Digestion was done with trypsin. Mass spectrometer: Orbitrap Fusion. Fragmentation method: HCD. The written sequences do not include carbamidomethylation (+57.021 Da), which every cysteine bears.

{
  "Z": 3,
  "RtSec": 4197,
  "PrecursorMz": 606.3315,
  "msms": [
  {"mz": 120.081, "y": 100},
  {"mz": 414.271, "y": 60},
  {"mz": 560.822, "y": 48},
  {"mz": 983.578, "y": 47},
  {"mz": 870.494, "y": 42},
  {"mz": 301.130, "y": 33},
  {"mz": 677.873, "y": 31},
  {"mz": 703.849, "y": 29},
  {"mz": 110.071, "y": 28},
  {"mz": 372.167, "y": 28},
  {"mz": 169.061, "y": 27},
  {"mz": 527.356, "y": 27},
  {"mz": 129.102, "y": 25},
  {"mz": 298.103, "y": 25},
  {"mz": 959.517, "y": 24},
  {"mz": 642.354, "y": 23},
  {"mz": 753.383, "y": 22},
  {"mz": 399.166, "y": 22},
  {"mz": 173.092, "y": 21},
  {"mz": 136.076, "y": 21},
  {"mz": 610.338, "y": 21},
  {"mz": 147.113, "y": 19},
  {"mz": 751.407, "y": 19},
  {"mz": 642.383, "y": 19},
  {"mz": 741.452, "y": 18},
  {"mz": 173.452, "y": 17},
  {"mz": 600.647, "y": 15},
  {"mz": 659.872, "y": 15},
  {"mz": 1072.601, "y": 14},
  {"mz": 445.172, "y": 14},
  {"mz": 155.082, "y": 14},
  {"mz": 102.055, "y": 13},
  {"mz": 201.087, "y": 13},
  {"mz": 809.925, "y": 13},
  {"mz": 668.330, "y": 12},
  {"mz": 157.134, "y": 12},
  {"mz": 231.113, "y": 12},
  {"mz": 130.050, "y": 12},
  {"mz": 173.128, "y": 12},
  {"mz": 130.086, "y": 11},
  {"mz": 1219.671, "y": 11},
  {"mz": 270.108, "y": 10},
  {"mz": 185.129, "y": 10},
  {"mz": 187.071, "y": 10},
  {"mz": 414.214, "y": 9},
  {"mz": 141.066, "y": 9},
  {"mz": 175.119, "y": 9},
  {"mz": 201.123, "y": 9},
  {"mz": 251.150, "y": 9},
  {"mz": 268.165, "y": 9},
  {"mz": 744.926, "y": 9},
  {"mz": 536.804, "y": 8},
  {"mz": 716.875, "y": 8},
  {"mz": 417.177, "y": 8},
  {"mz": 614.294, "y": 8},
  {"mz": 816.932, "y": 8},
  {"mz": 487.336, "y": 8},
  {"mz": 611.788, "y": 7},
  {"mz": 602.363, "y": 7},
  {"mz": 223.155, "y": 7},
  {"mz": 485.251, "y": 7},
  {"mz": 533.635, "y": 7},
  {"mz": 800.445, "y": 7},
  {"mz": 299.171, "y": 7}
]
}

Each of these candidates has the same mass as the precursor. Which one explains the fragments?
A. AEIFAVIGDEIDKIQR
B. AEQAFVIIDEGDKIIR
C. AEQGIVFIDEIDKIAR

C, AEQGIVFIDEIDKIAR. b and y ions matched: 2 for A, 3 for B and 11 for C.

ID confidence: 99%
Assignments: 120.081 Imm-F | 959.517 y8 | 173.092 a2 | 610.338 y10++ | 659.872 y11++ | 1072.601 y9 | 102.055 Imm-E | 201.087 b2 | 1219.671 y10 | 175.119 y1 | 744.926 y13++ | 536.804 y9++ | 487.336 y4 | 602.363 y5 | 800.445 y14-NH3++ | 299.171 int(QGI)
Apparently also in the isolation window: EGEFAYHIEVDLPGIK (3+), giving 147.113 y1 | 187.071 b2 | 414.271 y4 | 527.356 y5 | 642.383 y6 | 741.452 y7 | 870.494 y8 | 983.578 y9